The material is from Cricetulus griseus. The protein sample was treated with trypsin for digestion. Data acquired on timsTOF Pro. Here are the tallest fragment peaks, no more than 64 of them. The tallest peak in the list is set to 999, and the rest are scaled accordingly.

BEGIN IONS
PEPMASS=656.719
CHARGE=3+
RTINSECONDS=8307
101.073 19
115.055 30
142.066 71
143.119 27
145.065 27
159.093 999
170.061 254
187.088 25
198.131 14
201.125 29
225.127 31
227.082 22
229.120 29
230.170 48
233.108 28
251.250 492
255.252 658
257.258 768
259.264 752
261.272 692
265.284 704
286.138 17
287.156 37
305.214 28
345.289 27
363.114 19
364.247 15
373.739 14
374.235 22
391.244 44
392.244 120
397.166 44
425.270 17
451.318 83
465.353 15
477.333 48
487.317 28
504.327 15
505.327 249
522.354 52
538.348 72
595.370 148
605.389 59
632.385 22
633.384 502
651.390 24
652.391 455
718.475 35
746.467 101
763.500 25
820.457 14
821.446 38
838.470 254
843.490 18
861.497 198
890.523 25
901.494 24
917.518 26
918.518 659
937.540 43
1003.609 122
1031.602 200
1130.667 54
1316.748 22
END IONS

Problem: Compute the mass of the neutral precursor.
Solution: The neutral mass is 1967.135 Da, from (m/z − 1.00728) × 3.

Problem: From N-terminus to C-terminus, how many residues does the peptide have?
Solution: Its length is 13 residues.

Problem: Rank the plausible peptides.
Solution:
1) (+304.21)-SIQLDGLVWGGSK(+304.21) - 0.99

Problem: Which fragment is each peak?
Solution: 451.318 y1+ +K(+304.21), 538.348 y2+ +S, 595.370 y3+ +G, 652.391 y4+ +G, 838.470 y5+ +W, 937.540 y6+ +V, 392.244 b1+ +(+304.21)-S, 505.327 b2+ +I, 633.384 b3+ +Q, 746.467 b4+ +L, 861.497 b5+ +D, 918.518 b6+ +G, 1031.602 b7+ +L, 1130.667 b8+ +V, 1316.748 b9+ +W, 820.457 y5-H2O+, 821.446 y5-NH3+, 487.317 b2-H2O+, 843.490 b5-H2O+, 901.494 b6-NH3+, 364.247 a1+, 477.333 a2+, 605.389 a3+, 718.475 a4+, 890.523 a6+, 1003.609 a7+, 286.138 int. LDG, 159.093 W immonium, 305.214 intact tag

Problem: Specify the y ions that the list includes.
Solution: y1, y2, y3, y4, y5 and y6.

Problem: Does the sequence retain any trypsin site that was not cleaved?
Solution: The peptide contains none.

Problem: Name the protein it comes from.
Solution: Elongation factor 1-delta (H671_2g6374, A0A061IHT6), residues 709 to 721 (other genes whose proteins hold it: 6).

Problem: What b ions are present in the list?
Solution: b1, b2, b3, b4, b5, b6, b7, b8 and b9.